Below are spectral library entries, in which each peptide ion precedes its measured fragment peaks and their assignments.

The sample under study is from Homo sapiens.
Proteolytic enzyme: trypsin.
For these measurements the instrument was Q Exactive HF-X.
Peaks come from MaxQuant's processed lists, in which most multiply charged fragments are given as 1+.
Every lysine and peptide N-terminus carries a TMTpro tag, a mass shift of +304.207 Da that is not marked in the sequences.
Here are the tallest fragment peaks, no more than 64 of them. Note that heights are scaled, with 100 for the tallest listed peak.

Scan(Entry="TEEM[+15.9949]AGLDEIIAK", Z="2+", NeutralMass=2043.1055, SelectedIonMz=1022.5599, peak_mz=[179.170, 230.170, 232.177, 233.180, 305.214, 358.161, 378.267, 388.288, 406.262, 418.299, 451.320, 507.310, 522.358, 535.305, 635.442, 636.353, 664.348, 747.386, 748.526, 811.384, 818.422, 850.602, 859.558, 875.444, 877.569, 882.422, 939.442, 951.649, 979.645, 988.528, 992.595, 1052.526, 1103.555, 1105.679, 1162.703, 1167.553, 1204.605, 1232.599, 1233.737, 1296.596, 1316.776, 1317.683, 1345.682, 1381.678, 1409.677, 1445.823, 1458.766, 1522.762, 1529.806, 1574.866, 1800.958, 1805.972, 1817.995, 1818.982, 1822.993, 1823.997, 1882.980, 1885.979, 1888.984, 1894.077, 1962.107, 1980.117, 2029.092, 2044.113], relInt=[3, 30, 6, 13, 24, 4, 4, 11, 16, 5, 66, 6, 64, 22, 39, 12, 32, 16, 14, 13, 16, 9, 4, 14, 21, 10, 10, 8, 22, 14, 16, 7, 30, 5, 14, 12, 3, 33, 10, 20, 7, 3, 25, 3, 11, 5, 17, 6, 10, 4, 6, 6, 4, 42, 8, 28, 7, 5, 4, 11, 9, 100, 4, 30], ion=["", "", "", "", "whole tag", "int(LDE)", "a1", "", "b1", "", "y1", "a2", "y2", "b2", "y3", "a3", "b3", "b4-CH4SO", "y4", "b4", "b5-CH4SO", "", "y5-H2O", "b6-CH4SO", "y5", "b5", "b6", "", "", "b7-CH4SO", "y6", "b7", "b8-CH4SO", "y7", "y8", "b8", "", "b9-CH4SO", "y9", "b9", "y10-CH4SO", "", "b10-CH4SO", "a10", "b10", "y11-CH4SO", "b11-CH4SO", "b11", "b12-CH4SO", "y12-CH4SO", "", "", "", "", "", "", "", "", "", "", "", "", "", "prec"])
ID confidence: 99%